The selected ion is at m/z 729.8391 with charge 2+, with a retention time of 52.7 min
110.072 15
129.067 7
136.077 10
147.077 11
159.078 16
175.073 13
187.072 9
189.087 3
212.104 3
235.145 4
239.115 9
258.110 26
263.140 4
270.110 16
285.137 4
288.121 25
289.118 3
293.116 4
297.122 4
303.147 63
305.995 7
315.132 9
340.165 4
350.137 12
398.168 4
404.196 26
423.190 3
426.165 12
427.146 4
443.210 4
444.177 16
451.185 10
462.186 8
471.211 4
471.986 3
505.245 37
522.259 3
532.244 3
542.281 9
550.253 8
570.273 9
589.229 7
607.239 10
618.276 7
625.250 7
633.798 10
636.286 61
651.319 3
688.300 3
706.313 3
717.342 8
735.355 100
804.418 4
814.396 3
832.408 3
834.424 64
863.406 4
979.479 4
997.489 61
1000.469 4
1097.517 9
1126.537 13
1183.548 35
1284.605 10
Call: SSTGEYVVMTTHF - 99%
PTMs: none
Monoisotopic mass: 1457.6497 Da
Error: +9.6 ppm
Intensity explained: 85%
Observed mass: 1457.664 Da
Residues whose order the peaks leave open: H12-F13
Assigned peaks:
* 110.072 = imm(H)
* 136.077 = imm(Y)
* 147.077 = a2
* 159.078 = int. TG
* 175.073 = b2
* 187.072 = int. GE
* 189.087 = int. ST
* 235.145 = int. YV-CO
* 239.115 = int. TH
* 258.110 = b3-H2O
* 263.140 = int. YV
* 270.110 = int. TGE-H2O
* 285.137 = y2-H2O
* 288.121 = int. TGE
* 293.116 = int. EY
* 303.147 = y2
* 315.132 = b4-H2O
* 340.165 = int. TTH
* 350.137 = int. GEY
* 404.196 = y3
* 444.177 = b5-H2O
* 451.185 = int. TGEY
* 462.186 = b5
* 505.245 = y4
* 607.239 = b6-H2O
* 618.276 = y5-H2O
* 625.250 = b6
* 633.798 = y11-H2O^2
* 636.286 = y5
* 706.313 = b7-H2O
* 717.342 = y6-H2O
* 735.355 = y6
* 834.424 = y7
* 979.479 = y8-H2O
* 997.489 = y8
* 1126.537 = y9
* 1183.548 = y10
* 1284.605 = y11

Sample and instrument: Sample: Homo sapiens. Ions fragmented via HCD.